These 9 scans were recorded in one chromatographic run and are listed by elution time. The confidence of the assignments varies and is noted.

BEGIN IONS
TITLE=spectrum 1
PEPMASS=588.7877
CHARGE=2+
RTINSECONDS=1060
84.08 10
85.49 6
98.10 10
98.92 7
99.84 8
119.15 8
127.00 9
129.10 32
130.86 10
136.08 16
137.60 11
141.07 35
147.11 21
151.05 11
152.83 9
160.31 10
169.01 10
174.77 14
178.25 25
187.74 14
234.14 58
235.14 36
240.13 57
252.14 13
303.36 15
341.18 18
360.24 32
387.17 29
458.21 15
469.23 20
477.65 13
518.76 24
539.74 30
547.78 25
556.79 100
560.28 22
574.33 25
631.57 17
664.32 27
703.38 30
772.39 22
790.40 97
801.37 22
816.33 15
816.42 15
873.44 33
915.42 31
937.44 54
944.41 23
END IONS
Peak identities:
- 147.11: y_1 +K
- 360.24: y_3 +GR
- 574.33: y_5 +VD
- 703.38: y_6 +E
- 790.40: y_7 +S
- 937.44: y_8 +M[+15.9949]
- 469.23: y_8++
- 518.76: y_9++ +V
- 141.07: b_2 +[+26.0157]-GG
- 240.13: b_3 +V
- 387.17: b_4 +M[+15.9949]
- 129.10: y_1-H2O
- 772.39: y_7-H2O
- 873.44: y_8-CH4SO
- 556.79: precursor-CH4SO++
- 84.08: imm K-NH3
Best candidate: [+26.0157]-GGVM[+15.9949]SEVDGRK
Confidence in the match: 85%
Precursor neutral mass: 1175.561 Da
Order not fixed by the main ion series: G1-G2, V7-D8, G9-R10

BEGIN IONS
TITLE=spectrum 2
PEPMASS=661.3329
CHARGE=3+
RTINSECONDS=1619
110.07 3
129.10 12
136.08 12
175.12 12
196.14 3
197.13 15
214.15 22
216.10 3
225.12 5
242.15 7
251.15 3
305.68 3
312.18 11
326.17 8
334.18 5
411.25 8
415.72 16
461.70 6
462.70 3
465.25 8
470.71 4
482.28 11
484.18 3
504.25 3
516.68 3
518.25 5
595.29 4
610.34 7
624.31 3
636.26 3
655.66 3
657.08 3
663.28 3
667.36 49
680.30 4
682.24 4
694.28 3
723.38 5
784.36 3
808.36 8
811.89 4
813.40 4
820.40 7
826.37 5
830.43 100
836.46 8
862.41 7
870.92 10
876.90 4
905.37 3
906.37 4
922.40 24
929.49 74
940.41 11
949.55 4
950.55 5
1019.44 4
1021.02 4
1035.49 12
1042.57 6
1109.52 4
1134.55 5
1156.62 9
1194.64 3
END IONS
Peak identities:
- 175.12: y_1 +R
- 312.18: y_2 +H
- 411.25: y_3 +V
- 482.28: y_4 +A
- 610.34: y_5 +Q
- 305.68: y_5++
- 667.36: y_6 +G
- 334.18: y_6++
- 830.43: y_7 +Y
- 415.72: y_7++
- 929.49: y_8 +V
- 465.25: y_8++
- 1042.57: y_9 +I
- 1156.62: y_10 +N
- 820.40: y_15++
- 870.92: y_16++ +T
- 242.15: b_2 +QL
- 826.37: b_8
- 940.41: b_9 +N
- 813.40: y_7-NH3
- 811.89: y_15-NH3++
- 862.41: y_16-NH3++
- 225.12: b_2-NH3
- 326.17: b_3-NH3
- 680.30: b_7-H2O
- 808.36: b_8-H2O
- 922.40: b_9-H2O
- 1035.49: b_10-H2O
- 1134.55: b_11-H2O
- 214.15: a_2
- 655.66: precursor-NH3+++
- 216.10: TN internal
- 110.07: imm H
- 136.08: imm Y
Best candidate: QLTND[-18.0106]GSQNIVYGQAVHR
Confidence in the match: 65%
Alternative assignments: QLTNDGS[-18.0106]QNIVYGQAVHR (20%)
The peaks do not settle the modification site.
Taxon: Prevotella intermedia
Precursor neutral mass: 1980.977 Da

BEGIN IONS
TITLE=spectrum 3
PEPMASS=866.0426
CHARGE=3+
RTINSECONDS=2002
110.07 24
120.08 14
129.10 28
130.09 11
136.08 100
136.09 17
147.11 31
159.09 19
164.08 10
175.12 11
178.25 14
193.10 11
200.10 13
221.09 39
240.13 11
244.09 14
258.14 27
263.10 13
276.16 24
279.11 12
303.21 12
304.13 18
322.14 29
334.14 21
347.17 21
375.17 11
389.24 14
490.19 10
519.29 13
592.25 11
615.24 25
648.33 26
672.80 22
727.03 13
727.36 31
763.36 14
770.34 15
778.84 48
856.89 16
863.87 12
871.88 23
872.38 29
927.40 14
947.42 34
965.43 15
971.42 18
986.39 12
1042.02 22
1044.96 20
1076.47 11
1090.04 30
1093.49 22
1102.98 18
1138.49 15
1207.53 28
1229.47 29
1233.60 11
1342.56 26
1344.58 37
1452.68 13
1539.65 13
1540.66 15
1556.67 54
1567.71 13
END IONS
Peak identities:
- 147.11: y_1 +K
- 303.21: y_2 +R
- 519.29: y_4 +SE
- 648.33: y_5 +E
- 763.36: y_6 +D
- 965.43: y_7 +W[+15.9949]
- 1093.49: y_8 +Q
- 1207.53: y_9 +N
- 1344.58: y_10 +H
- 672.80: y_10++
- 1556.67: y_12 +PD
- 778.84: y_12++
- 871.88: y_13++ +W
- 971.42: y_15++ +AQ
- 1044.96: y_16++ +F
- 221.09: b_2 +YG
- 322.14: b_3 +T
- 129.10: y_1-H2O
- 130.09: y_1-NH3
- 947.42: y_7-H2O
- 1076.47: y_8-NH3
- 1539.65: y_12-NH3
- 927.40: y_14-NH3++
- 304.13: b_3-H2O
- 375.17: b_4-H2O
- 490.19: b_5-H2O
- 193.10: a_2
- 200.10: AQ internal
- 263.10: DF internal
- 334.14: ADF internal
- 347.17: FAQ internal
- 592.25: PDHNQ internal
- 110.07: imm H
- 120.08: imm F
- 136.08: imm Y
- 159.09: imm W
- 872.38: y_13++ isotope
- 1540.66: y_12-NH3 isotope
Best candidate: YGTADFAQWPDHNQW[+15.9949]DESERK
Confidence in the match: 90%
Precursor neutral mass: 2595.106 Da
Order not fixed by the main ion series: Y1-G2, A4-D5, A7-Q8, P10-D11, S18-E19

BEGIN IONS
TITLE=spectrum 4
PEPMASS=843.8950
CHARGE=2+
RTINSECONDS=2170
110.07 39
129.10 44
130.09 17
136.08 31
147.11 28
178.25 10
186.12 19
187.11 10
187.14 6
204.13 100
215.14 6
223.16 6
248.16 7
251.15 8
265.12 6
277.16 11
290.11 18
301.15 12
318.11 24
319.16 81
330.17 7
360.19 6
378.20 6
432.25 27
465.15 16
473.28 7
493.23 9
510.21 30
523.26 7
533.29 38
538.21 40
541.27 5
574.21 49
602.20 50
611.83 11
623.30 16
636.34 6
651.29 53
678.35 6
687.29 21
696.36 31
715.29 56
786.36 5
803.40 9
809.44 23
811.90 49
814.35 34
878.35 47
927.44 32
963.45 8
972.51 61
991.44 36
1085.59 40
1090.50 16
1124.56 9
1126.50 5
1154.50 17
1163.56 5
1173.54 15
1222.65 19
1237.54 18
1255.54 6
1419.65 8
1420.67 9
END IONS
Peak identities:
- 147.11: y_1 +K
- 204.13: y_2 +G
- 319.16: y_3 +D
- 432.25: y_4 +I
- 533.29: y_5 +T
- 696.36: y_6 +Y
- 809.44: y_7 +L
- 972.51: y_8 +Y
- 1085.59: y_9 +L
- 1222.65: y_10 +H
- 611.83: y_10++
- 318.11: b_3 +D[-18.0106]GY
- 465.15: b_4 +M[+15.9949]
- 602.20: b_5 +H
- 715.29: b_6 +L
- 878.35: b_7 +Y
- 991.44: b_8 +L
- 1154.50: b_9 +Y
- 1255.54: b_10 +T
- 129.10: y_1-H2O
- 130.09: y_1-NH3
- 186.12: y_2-H2O
- 187.11: y_2-NH3
- 301.15: y_3-H2O
- 678.35: y_6-H2O
- 538.21: b_5-CH4SO
- 651.29: b_6-CH4SO
- 814.35: b_7-CH4SO
- 927.44: b_8-CH4SO
- 1090.50: b_9-CH4SO
- 1237.54: b_10-H2O
- 1419.65: b_12-CH4SO
- 290.11: a_3
- 574.21: a_5
- 687.29: a_6
- 963.45: a_8
- 1126.50: a_9
- 811.90: precursor-CH4SO++
- 187.14: TI-CO internal
- 215.14: TI internal
- 223.16: HL-CO internal
- 251.15: HL internal
- 265.12: YT internal
- 277.16: LY internal
- 330.17: TID internal
- 360.19: LYT-H2O internal
- 378.20: LYT internal
- 493.23: YTID internal
- 541.27: YLYT internal
- 110.07: imm H
- 136.08: imm Y
Best candidate: D[-18.0106]GYM[+15.9949]HLYLYTIDGK
Confidence in the match: 85%
Precursor neutral mass: 1685.775 Da
Order not fixed by the main ion series: D1-Y3

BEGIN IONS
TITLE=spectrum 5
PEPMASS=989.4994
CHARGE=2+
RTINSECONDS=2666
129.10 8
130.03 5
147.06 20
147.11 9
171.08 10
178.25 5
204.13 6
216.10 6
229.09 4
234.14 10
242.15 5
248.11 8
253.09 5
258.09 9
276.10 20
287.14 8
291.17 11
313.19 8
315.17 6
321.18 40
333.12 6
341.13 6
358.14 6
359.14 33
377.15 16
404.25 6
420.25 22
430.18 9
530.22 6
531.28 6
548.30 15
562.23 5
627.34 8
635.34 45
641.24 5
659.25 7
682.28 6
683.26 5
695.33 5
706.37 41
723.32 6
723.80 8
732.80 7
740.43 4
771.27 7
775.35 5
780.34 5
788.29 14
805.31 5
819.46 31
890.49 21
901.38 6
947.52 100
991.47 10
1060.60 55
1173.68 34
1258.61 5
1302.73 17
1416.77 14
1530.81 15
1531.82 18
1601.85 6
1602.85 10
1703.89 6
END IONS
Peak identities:
- 147.11: y_1 +K
- 234.14: y_2 +S
- 321.18: y_3 +S
- 420.25: y_4 +V
- 548.30: y_5 +Q
- 635.34: y_6 +S
- 706.37: y_7 +A
- 819.46: y_8 +L
- 890.49: y_9 +A
- 947.52: y_10 +G
- 1060.60: y_11 +L
- 1173.68: y_12 +L
- 1302.73: y_13 +E
- 1416.77: y_14 +N
- 1530.81: y_15 +N
- 1601.85: y_16 +A
- 276.10: b_2 +C[+71.0371]T
- 377.15: b_3 +T
- 562.23: b_5 +AN
- 805.31: b_7 +NE
- 129.10: y_1-H2O
- 531.28: y_5-NH3
- 258.09: b_2-H2O
- 359.14: b_3-H2O
- 430.18: b_4-H2O
- 659.25: b_6-NH3
- 788.29: b_7-NH3
- 901.38: b_8-NH3
- 147.06: a_1
- 248.11: a_2
- 216.10: SQ internal
- 229.09: NN internal
- 242.15: LGA internal
- 287.14: TAN internal
- 313.19: GALA internal
- 315.17: SQV internal
- 358.14: NNE internal
- 1531.82: y_15 isotope
- 1602.85: y_16 isotope
Best candidate: C[+71.0371]TTANNELLGALASQVSSK
Confidence in the match: 75%
Precursor neutral mass: 1976.984 Da

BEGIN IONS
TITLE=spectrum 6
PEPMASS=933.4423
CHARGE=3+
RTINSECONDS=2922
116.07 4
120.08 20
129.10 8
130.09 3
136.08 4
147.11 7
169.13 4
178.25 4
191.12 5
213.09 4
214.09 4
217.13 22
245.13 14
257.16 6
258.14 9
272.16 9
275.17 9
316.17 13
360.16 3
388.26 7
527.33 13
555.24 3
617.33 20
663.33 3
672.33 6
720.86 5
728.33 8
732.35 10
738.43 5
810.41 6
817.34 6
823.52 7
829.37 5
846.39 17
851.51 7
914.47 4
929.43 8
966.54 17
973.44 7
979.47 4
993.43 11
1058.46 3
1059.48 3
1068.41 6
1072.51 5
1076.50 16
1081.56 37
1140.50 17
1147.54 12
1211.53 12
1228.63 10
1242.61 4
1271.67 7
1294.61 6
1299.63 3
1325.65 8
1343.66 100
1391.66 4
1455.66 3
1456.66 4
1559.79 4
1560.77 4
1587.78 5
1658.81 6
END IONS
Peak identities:
- 147.11: y_1 +K
- 275.17: y_2 +Q
- 388.26: y_3 +I
- 617.33: y_6 +GGD
- 732.35: y_7 +D
- 846.39: y_8 +N
- 993.43: y_9 +M[+15.9949]
- 1140.50: y_10 +F
- 1211.53: y_11 +A
- 1455.66: y_13 +PF
- 728.33: y_13++
- 272.16: b_3 +TGL
- 527.33: b_5 +VR
- 738.43: b_7 +PN
- 851.51: b_8 +I
- 966.54: b_9 +D
- 1081.56: b_10 +D
- 1228.63: b_11 +F
- 1343.66: b_12 +D
- 672.33: b_12++
- 720.86: b_13++ +P
- 1587.78: b_14 +F
- 1658.81: b_15 +A
- 129.10: y_1-H2O
- 130.09: y_1-NH3
- 257.16: y_2-H2O
- 258.14: y_2-NH3
- 829.37: y_8-NH3
- 929.43: y_9-CH4SO
- 1076.50: y_10-CH4SO
- 1147.54: y_11-CH4SO
- 1294.61: y_12-CH4SO
- 1391.66: y_13-CH4SO
- 1325.65: b_12-H2O
- 663.33: b_12-H2O++
- 823.52: a_8
- 1559.79: a_14
- 213.09: DP internal
- 217.13: PF-CO internal
- 245.13: PF internal
- 316.17: PFA internal
- 360.16: FDP internal
- 555.24: PNIDD internal
- 120.08: imm F
- 1456.66: y_13 isotope
Best candidate: TGLVRPNIDDFDPFAFM[+15.9949]NDGGDIQK
Confidence in the match: 99%
Precursor neutral mass: 2797.305 Da
Order not fixed by the main ion series: T1-L3, V4-R5, P6-N7, G20-D22

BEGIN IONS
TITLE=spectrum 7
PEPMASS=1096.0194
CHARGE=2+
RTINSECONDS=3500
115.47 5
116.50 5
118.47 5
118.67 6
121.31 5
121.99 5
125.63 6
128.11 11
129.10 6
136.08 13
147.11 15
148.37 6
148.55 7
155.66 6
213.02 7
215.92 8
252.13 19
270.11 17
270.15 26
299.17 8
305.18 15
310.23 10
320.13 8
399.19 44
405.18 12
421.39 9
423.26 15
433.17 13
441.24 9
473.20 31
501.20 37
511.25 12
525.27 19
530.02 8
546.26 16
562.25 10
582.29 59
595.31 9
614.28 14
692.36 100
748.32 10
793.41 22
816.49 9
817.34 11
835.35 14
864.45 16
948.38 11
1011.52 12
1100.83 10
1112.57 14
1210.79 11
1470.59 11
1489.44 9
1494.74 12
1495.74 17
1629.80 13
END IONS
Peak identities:
- 147.11: y_1 +K
- 423.26: y_3 +YI
- 595.31: y_5 +GD
- 692.36: y_6 +P
- 793.41: y_7 +T
- 864.45: y_8 +A
- 1011.52: y_9 +F
- 1112.57: y_10 +T
- 270.15: b_2 +[+42.0106]-LN
- 399.19: b_3 +E
- 562.25: b_4 +Y
- 748.32: b_6 +AD
- 835.35: b_7 +S
- 129.10: y_1-H2O
- 252.13: b_2-H2O
- 817.34: b_7-H2O
- 948.38: b_8-H2O
- 128.11: a_1
- 270.11: PGD internal
- 433.17: PGDY internal
- 546.26: PGDYI internal
- 136.08: imm Y
Best candidate: [+42.0106]-LNEYADSMITFATPGDYIK
Confidence in the match: 90%
Precursor neutral mass: 2190.024 Da
Order not fixed by the main ion series: L1-N2, A5-D6, M8-I9, G15-D16, Y17-I18

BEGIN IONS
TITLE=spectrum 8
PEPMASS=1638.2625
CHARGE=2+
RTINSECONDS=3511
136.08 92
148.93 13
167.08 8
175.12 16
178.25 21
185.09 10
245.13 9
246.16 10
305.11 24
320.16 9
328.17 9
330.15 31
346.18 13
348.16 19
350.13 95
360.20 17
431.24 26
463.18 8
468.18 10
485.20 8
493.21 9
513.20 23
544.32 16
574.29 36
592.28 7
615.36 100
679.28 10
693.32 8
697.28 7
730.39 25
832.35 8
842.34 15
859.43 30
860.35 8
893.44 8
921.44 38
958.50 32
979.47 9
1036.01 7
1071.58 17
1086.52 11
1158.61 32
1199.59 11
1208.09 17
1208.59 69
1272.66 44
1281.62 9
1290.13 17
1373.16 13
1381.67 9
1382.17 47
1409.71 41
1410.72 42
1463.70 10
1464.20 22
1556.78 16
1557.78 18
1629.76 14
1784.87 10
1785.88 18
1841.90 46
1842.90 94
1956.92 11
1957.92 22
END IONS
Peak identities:
- 175.12: y_1 +R
- 246.16: y_2 +A
- 360.20: y_3 +N
- 431.24: y_4 +A
- 544.32: y_5 +L
- 615.36: y_6 +A
- 730.39: y_7 +D
- 859.43: y_8 +E
- 958.50: y_9 +V
- 1071.58: y_10 +I
- 1158.61: y_11 +S
- 1272.66: y_12 +N
- 1409.71: y_13 +H
- 1556.78: y_14 +F
- 1784.87: y_16 +PM
- 1841.90: y_17 +G
- 921.44: y_17++
- 1956.92: y_18 +D
- 1208.09: y_22++
- 1381.67: y_25++ +PSY
- 350.13: b_3 +DAY
- 513.20: b_4 +Y
- 697.28: b_6 +PS
- 860.35: b_7 +Y
- 1199.59: y_22-NH3++
- 1373.16: y_25-NH3++
- 679.28: b_6-H2O
- 842.34: b_7-H2O
- 485.20: a_4
- 832.35: a_7
- 167.08: PS-H2O internal
- 185.09: PS internal
- 245.13: PF internal
- 328.17: PFT-H2O internal
- 330.15: YPS-H2O internal
- 346.18: PFT internal
- 348.16: YPS internal
- 574.29: PFTLD internal
- 592.28: PSYPF internal
- 693.32: PSYPFT internal
- 136.08: imm Y
- 1208.59: y_22++ isotope
- 1382.17: y_25++ isotope
- 1410.72: y_13 isotope
- 1557.78: y_14 isotope
- 1785.88: y_16 isotope
- 1842.90: y_17 isotope
- 1957.92: y_18 isotope
Best candidate: DAYYPSYPFTLDGPMFHNSIVEDALANAR with an M+1 precursor
Confidence in the match: 99%
Precursor neutral mass: 3274.510 Da (M+1 peak)
Order not fixed by the main ion series: D1-Y3, P5-S6, P8-L11, P14-M15

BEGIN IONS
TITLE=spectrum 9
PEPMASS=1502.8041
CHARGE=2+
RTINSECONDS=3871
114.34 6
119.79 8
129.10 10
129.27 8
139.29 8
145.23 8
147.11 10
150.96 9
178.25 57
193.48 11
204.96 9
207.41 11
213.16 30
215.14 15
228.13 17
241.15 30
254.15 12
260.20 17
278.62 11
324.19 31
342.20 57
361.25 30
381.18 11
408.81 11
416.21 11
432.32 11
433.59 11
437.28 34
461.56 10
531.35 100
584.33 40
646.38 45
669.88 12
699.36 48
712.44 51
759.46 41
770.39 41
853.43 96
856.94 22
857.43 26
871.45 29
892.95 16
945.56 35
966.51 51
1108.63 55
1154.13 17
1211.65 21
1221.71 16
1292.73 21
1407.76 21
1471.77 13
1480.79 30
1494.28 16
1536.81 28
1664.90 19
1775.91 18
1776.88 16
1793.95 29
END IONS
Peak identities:
- 147.11: y_1 +K
- 260.20: y_2 +L
- 361.25: y_3 +T
- 531.35: y_5 +GL
- 646.38: y_6 +D
- 759.46: y_7 +I
- 945.56: y_9 +SV
- 1108.63: y_10 +Y
- 1221.71: y_11 +I
- 1292.73: y_12 +A
- 1407.76: y_13 +D
- 1536.81: y_14 +E
- 1664.90: y_15 +K
- 1793.95: y_16 +E
- 241.15: b_2 +[+26.0157]-TL
- 342.20: b_3 +T
- 584.33: b_5 +LE
- 699.36: b_6 +D
- 770.39: b_7 +A
- 871.45: b_8 +T
- 1211.65: b_11 +INI
- 856.94: b_15++
- 129.10: y_1-H2O
- 324.19: b_3-H2O
- 437.28: b_4-H2O
- 853.43: b_8-H2O
- 966.51: b_9-H2O
- 213.16: a_2
- 1494.28: precursor-NH3++
- 215.14: LT internal
- 228.13: IN internal
- 857.43: b_15++ isotope
Best candidate: [+26.0157]-TLTLEDATINIEKEDAIYSVIDGLTLK
Confidence in the match: 90%
Taxon: Prevotella intermedia
Precursor neutral mass: 3003.594 Da
Order not fixed by the main ion series: T1-L2, L4-E5, I9-I11, S19-V20, G23-L24

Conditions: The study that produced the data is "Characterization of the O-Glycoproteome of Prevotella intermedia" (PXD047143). The sample comes from Prevotella intermedia ATCC 25611 = DSM 20706. Sample conditions: strain: ATCC 25611. The protease used was trypsin. Measurements were performed with Orbitrap Fusion Lumos as the instrument.